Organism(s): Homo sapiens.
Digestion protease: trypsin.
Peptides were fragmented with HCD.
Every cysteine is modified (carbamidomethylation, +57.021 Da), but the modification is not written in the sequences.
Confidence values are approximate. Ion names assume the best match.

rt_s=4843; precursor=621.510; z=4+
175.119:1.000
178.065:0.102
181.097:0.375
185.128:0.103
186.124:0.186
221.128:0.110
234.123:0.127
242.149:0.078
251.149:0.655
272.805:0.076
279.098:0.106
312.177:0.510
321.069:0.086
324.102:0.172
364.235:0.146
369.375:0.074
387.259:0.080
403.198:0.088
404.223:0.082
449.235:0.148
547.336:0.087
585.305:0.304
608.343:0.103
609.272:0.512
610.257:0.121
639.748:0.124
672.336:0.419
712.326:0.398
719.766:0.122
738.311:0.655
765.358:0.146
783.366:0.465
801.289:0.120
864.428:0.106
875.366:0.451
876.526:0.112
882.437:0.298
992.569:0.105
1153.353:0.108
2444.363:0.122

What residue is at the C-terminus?
Residue: arginine (R).

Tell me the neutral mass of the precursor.
2482.011 Da; that is (m/z − 1.00728) times 4.

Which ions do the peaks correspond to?
175.119 [y1]; 312.177 [y2]; 449.235 [y3]; 609.272 [y4]; 738.311 [y5]; 875.366 [y6]; 639.748 [y9²⁺]; 719.766 [y10²⁺]; 801.289 [y11²⁺]; 186.124 [b2]; 712.326 [b6]; 783.366 [b7]; 882.437 [b8]; 765.358 [b7-H2O]; 864.428 [b8-H2O]; 279.098 [int(YD)]; 321.069 [int(CC)]; 324.102 [int(YC)]

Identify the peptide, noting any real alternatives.
1) GKFTYDAVYCCNEHECHHR 0.99

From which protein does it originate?
Leptin receptor (LEPR, P48357), residues 403 to 421.